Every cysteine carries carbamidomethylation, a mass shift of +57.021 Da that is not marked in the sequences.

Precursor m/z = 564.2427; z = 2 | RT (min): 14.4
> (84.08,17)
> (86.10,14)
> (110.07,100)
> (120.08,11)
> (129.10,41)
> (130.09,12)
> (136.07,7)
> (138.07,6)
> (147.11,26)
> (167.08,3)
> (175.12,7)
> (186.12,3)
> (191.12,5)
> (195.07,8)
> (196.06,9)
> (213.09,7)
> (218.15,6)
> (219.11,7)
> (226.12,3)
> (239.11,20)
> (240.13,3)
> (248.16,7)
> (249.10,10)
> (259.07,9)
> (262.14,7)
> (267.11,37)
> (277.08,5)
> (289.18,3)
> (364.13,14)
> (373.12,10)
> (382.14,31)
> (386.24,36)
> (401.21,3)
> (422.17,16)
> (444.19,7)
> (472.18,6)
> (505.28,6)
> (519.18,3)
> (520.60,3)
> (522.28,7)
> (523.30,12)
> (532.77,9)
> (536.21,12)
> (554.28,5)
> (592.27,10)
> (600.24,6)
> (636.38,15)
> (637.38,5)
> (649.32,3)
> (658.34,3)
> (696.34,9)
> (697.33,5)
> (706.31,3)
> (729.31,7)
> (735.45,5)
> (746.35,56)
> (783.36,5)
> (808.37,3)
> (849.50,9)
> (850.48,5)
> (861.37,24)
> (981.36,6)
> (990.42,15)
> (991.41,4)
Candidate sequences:
#1 HEDPLNCDK | 99%
Monoisotopic mass: 1126.4713 Da | Mass error: -0.4 ppm | Matched intensity: 62% | Cleavages seen: 7 of 8 | Taxon: Nasonia vitripennis | Precursor neutral mass: 1126.471 Da | Stretches of unproven order: P4-L5
Identified fragments: imm H (110.07); y6 (746.35); y1-H2O (129.10); b2 (267.11); b3 (382.14); y1 (147.11); y7 (861.37); a2 (239.11); imm K-NH3 (84.08); y3 (422.17); y8 (990.42); b3-H2O (364.13); imm L/I (86.10); y4 (536.21); y1-NH3 (130.09); b2-H2O (249.10); b5 (592.27); int(DP) (213.09); y2 (262.14); b8 (981.36); b6 (706.31); y4-NH3 (519.18)
Probable second peptide in the scan: EM[+15.9949]NVIHPAAK/2 at m/z 563.29, with y2 (218.15); b2 (277.08); y3 (289.18); y4 (386.24); y5 (523.30); y6 (636.38); y7 (735.45); y8 (849.50)

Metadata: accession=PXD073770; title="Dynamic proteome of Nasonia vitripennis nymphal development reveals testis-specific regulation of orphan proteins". The sample is from Nasonia vitripennis. Peptides were generated by digestion with trypsin. Data were collected on Q Exactive HF.